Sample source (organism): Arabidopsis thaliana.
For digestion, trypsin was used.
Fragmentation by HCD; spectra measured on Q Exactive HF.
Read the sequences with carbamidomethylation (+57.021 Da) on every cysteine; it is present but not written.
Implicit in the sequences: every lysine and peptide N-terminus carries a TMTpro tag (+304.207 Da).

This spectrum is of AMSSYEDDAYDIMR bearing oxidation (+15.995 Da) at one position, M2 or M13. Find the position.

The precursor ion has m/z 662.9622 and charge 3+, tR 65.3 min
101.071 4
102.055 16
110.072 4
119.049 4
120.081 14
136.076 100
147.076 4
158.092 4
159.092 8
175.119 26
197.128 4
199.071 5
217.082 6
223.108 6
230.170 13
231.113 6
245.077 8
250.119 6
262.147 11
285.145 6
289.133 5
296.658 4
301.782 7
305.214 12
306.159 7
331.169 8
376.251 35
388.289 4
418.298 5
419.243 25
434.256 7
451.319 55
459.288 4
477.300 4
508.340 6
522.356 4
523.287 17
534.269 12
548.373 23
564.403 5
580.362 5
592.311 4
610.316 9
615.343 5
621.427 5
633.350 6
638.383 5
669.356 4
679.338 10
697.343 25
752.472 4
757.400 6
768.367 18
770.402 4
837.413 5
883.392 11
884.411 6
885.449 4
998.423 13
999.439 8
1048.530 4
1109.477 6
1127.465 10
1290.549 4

The peptide is AM[Oxidation]SSYEDDAYDIMR, with the modification on M2. With the modification on M2 there is a fit to y3 at 419.243, b4 at 697.343 and y6 at 768.367; with it on M13 there is not.

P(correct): 99%
Interpreted peaks: E immonium at 102.055, Y immonium at 136.076, y1-17 at 158.092, y1 at 175.119, int. ED-28 at 217.082, int. ED at 245.077, y2-17 at 289.133, tag ion at 305.214, y2 at 306.159, b1 at 376.251, y3 at 419.243, b2-64 at 459.288, b2 at 523.287, y4 at 534.269, b3-18 at 592.311, b3 at 610.316, b4-64 at 633.350, a4 at 669.356, b4-18 at 679.338, b4 at 697.343, y6 at 768.367, y7 at 883.392, y8 at 998.423, y9 at 1127.465, b9 at 1290.549